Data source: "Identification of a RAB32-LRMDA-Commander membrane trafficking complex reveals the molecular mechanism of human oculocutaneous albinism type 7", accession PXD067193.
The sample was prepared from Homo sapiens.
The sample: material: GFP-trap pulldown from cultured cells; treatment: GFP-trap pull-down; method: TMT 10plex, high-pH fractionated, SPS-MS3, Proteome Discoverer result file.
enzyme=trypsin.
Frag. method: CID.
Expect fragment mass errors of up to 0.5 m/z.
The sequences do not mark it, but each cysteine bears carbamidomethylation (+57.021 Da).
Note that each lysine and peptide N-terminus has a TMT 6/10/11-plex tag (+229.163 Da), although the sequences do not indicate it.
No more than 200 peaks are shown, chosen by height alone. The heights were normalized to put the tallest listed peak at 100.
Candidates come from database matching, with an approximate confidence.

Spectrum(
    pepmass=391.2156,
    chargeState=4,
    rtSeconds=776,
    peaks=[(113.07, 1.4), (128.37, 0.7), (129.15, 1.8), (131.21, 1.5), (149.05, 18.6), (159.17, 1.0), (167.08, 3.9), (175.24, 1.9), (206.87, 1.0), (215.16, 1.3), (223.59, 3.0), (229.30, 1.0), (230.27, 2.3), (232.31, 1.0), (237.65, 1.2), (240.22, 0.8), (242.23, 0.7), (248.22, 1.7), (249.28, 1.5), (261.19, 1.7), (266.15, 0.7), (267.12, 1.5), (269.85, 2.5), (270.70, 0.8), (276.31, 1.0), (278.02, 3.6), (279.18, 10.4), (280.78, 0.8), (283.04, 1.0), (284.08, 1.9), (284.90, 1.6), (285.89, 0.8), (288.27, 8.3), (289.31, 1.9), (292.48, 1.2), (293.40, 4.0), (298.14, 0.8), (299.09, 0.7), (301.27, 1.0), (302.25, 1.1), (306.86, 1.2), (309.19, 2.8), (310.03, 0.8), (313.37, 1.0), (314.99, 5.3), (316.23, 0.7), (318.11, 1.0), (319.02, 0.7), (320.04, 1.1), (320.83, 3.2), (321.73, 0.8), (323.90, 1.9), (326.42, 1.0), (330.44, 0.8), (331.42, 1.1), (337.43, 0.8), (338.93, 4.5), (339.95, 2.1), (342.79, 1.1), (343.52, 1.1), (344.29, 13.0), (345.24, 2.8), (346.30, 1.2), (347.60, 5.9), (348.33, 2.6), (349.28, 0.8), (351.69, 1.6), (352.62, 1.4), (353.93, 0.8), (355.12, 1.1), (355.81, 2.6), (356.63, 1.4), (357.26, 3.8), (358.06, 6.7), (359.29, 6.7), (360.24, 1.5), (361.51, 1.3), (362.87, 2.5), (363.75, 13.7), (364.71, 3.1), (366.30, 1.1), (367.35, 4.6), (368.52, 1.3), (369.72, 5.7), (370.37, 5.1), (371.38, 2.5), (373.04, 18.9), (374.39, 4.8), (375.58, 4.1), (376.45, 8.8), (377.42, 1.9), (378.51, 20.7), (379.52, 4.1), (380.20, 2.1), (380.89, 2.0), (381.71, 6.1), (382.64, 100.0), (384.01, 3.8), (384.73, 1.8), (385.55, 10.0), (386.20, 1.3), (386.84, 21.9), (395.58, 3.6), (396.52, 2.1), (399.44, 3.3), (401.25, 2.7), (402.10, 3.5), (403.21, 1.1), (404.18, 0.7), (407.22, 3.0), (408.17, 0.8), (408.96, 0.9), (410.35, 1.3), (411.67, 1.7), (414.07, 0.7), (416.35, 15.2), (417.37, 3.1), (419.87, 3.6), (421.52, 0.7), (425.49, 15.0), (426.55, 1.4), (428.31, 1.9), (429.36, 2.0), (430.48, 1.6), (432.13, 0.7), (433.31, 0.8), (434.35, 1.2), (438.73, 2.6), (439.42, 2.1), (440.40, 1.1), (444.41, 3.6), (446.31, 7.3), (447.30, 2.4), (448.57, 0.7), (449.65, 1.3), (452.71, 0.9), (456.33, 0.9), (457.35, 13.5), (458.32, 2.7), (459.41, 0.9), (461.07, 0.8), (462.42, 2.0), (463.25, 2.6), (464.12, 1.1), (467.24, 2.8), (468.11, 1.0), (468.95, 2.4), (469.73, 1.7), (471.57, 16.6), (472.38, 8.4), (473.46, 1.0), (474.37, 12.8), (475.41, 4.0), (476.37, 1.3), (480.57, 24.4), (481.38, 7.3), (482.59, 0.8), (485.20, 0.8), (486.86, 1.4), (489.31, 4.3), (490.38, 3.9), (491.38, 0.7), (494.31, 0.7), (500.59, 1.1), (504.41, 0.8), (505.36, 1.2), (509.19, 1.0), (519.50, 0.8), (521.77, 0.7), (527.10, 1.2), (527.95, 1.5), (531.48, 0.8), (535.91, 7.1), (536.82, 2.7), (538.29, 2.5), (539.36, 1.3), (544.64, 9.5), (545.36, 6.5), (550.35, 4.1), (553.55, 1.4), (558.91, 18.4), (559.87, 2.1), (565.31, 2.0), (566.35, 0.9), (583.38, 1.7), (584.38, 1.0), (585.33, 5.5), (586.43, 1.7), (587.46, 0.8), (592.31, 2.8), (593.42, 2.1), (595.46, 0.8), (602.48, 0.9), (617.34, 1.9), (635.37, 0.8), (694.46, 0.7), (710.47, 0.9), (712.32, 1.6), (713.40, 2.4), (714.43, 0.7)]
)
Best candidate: NLQQHEHSALR (secure)
Monoisotopic mass: 1560.8324 Da; Error: +0.6 ppm; Share of listed intensity explained: 21%; Backbone bonds with an ion: 7 of 10; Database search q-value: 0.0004; Organism: Homo sapiens; Precursor neutral mass: 1560.833 Da; Order taken from the database: H5-H7, L10-R11
Annotated peaks: 386.84 = prec-H2O^4, 373.04 = b7^3, 558.91 = b7^2, 416.35 = y7-H2O^2, 425.49 = y7^2, 457.35 = b2, 344.29 = b1, 288.27 = y2, 446.31 = y4, 359.29 = y3, 585.33 = b3, 458.32 = b2 iso1, 713.40 = b4, 447.30 = y4 iso1, 586.43 = b3 iso1, 360.24 = y3 iso1, 714.43 = b4 iso1